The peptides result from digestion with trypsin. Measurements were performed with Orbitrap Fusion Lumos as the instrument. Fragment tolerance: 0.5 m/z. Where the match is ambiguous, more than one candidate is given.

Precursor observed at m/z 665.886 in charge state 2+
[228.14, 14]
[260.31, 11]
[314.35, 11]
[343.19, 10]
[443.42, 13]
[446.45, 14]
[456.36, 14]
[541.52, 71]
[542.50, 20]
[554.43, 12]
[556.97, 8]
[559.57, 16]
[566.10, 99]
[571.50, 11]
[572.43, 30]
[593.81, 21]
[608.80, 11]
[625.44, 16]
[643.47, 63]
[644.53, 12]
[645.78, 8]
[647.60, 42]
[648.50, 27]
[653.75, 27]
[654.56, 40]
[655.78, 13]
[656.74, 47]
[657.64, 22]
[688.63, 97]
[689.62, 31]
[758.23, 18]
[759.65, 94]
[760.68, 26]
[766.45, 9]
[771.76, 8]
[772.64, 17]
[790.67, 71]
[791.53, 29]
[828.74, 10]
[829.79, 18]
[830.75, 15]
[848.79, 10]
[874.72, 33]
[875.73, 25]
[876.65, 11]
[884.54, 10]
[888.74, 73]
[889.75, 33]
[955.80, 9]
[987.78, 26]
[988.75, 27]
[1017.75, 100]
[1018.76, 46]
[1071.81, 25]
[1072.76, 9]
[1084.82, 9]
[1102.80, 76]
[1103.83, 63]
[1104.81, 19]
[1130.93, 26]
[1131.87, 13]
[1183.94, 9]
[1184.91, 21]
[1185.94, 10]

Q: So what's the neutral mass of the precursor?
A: Multiplying (m/z − 1.00728) by 2 gives a neutral mass of 1329.757 Da.

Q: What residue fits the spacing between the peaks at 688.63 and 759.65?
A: The residue mass of alanine (A) is 71.04, which matches the gap of 71.02.

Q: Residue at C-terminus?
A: K = lysine.

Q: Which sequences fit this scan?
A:
1. SLIEEAFPALLK | 99%

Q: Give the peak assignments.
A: 260.31 is y2 | 314.35 is b3 | 443.42 is b4 | 541.52 is y5 | 542.50 is y5 isotope | 554.43 is b5-H2O | 566.10 is y10++ | 572.43 is b5 | 625.44 is b6-H2O | 643.47 is b6 | 644.53 is b6 isotope | 656.74 is prec-H2O++ | 688.63 is y6 | 689.62 is y6 isotope | 759.65 is y7 | 760.68 is y7 isotope | 772.64 is b7-H2O | 790.67 is b7 | 791.53 is b7 isotope | 888.74 is y8 | 889.75 is y8 isotope | 1017.75 is y9 | 1018.76 is y9 isotope | 1071.81 is b10 | 1072.76 is b10 isotope | 1130.93 is y10 | 1131.87 is y10 isotope | 1184.91 is b11 | 1185.94 is b11 isotope

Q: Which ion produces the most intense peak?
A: m/z 1017.75 represents y9, namely the last 9 residues (EEAFPALLK), charge 1+.

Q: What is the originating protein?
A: Trehalase (SELMODRAFT_177119, D8S5R3), residues 273 to 284; it is shared, with other genes numbering 3.

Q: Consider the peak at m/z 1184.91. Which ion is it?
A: m/z: 1184.91 | Ion: b11 | Description: the first 11 residues (SLIEEAFPALL), charge 1+

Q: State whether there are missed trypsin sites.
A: None present.